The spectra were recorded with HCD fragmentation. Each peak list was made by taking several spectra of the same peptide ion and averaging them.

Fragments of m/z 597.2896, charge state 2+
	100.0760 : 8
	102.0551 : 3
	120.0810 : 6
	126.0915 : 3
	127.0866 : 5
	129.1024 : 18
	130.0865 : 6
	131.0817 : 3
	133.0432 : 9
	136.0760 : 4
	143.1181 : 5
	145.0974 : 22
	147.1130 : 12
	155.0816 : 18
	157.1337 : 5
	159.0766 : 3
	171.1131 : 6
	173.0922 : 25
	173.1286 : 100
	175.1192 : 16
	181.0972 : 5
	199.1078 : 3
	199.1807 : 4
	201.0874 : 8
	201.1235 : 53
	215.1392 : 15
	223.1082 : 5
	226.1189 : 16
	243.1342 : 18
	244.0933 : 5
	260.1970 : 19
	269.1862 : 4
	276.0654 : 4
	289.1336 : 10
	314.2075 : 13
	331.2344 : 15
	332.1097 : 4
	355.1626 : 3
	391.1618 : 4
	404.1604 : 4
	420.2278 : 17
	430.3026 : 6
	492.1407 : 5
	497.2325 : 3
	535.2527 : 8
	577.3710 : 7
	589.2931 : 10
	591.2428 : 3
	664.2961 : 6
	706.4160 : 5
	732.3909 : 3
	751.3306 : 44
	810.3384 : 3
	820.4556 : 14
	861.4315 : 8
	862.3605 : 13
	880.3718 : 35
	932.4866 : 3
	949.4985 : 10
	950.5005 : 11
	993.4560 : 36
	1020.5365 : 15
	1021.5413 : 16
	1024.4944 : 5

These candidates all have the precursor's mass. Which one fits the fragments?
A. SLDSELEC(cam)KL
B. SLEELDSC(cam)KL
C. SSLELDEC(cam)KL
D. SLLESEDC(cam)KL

Choice D, SLLESEDC(cam)KL. Matched fragment ions of the b and y series: 5 for A, 5 for B, 3 for C and 10 for D.

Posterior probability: 99%
Assigned peaks: 173.1286 a2 | 201.1235 b2 | 751.3306 y6 | 993.4560 y8 | 880.3718 y7 | 260.1970 y2 | 243.1342 internal LE | 420.2278 y3 | 215.1392 internal LE-28 | 314.2075 b3 | 862.3605 y7-18 | 289.1336 internal C(cam)K | 133.0432 Imm-C(cam) | 535.2527 y4 | 664.2961 y5 | 492.1407 internal SEDC(cam) | 276.0654 internal DC(cam) | 332.1097 internal SED | 404.1604 internal DC(cam)K | 497.2325 y8^2 | 102.0551 Imm-E